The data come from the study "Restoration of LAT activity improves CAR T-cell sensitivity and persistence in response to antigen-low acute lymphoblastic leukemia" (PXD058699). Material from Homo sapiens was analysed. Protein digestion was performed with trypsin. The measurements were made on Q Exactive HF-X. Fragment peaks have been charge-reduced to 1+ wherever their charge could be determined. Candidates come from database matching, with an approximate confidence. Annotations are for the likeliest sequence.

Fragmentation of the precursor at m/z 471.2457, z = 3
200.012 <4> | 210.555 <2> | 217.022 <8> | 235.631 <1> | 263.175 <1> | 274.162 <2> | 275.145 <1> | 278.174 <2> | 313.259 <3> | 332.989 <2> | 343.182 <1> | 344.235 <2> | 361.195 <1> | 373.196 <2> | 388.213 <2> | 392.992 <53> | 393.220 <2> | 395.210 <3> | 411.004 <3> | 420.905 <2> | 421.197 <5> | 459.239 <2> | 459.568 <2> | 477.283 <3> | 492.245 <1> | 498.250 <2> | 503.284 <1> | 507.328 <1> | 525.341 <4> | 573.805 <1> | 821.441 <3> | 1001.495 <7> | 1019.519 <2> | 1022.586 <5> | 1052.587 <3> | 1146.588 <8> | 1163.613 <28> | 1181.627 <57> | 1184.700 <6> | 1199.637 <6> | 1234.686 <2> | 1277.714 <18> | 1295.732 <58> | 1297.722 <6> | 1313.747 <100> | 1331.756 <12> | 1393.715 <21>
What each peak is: 1163.61 (b9-H3PO4), 1001.50 (b8-H3PO4), 1184.70 (y9-H3PO4), 1022.59 (y8-H3PO4), 525.34 (y4), 395.21 (b6-H3PO4++), 477.28 (y7++), 313.26 (y2), 274.16 (b2-H2O), 344.24 (y5++), 498.25 (b4-H3PO4), 361.20 (b3-H3PO4), 507.33 (y4-H2O), 275.15 (b2-NH3), 263.18 (y4++)
Best hit: ER[+6.0201]S[+79.9663]HER[+6.0201]PDR[+6.0201]K[+4.0251] (confidence 90%)
Matched intensity: 15% | Backbone bonds with an ion: 4 of 9 | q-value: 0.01 | Protein match: PHD and RING finger domain-containing protein 1 (PHRF1, Q9P1Y6) | Organism: Homo sapiens